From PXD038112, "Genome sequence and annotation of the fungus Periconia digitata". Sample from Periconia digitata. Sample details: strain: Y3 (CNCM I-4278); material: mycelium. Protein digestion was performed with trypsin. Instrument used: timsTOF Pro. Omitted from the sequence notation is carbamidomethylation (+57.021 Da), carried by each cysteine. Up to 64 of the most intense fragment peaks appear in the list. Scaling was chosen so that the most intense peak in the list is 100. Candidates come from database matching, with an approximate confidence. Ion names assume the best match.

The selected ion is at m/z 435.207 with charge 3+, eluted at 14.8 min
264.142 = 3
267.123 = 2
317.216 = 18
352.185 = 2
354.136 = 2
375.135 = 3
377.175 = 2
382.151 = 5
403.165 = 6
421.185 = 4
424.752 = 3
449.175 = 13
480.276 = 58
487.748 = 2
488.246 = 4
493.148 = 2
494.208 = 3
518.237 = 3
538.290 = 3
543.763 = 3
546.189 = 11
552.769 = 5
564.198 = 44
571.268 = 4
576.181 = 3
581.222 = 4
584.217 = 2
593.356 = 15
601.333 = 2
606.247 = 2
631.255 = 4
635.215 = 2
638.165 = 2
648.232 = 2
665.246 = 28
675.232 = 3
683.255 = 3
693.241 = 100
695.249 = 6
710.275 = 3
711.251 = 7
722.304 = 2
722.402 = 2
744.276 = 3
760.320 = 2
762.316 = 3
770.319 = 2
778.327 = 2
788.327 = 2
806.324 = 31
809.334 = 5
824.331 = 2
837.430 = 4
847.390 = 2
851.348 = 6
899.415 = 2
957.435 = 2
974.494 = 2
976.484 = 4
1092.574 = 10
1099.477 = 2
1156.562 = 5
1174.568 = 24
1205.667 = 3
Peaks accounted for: 317.216 y3 | 480.276 y4 | 593.356 y5 | 722.402 y6 | 837.430 y7 | 974.494 y8 | 487.748 y8++ | 1174.568 y10 | 711.251 b6 | 824.331 b7 | 494.208 b8++ | 543.763 y9-NH3++ | 1156.562 y10-H2O | 449.175 b4-H2O | 564.198 b5-H2O | 693.241 b6-H2O | 806.324 b7-H2O | 683.255 a6
Rank 1: EAEHDEIYGIK
Probability correct: 0.99
Mods: none | Chemical formula: C57H86N14O21 | Calculated mass: 1302.6092 Da | Matched intensity: 65% | Cleavages seen: 7 of 10 | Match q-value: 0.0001 | Protein: Phosphatidylinositol transfer protein SFH5 (PDIGIT_LOCUS13756, A0A9W4UQR0) | Protein positions: 121-131 | Organism: Periconia digitata | Observed mass: 1302.599 Da | Order taken from the database: A2-E3, G9-K11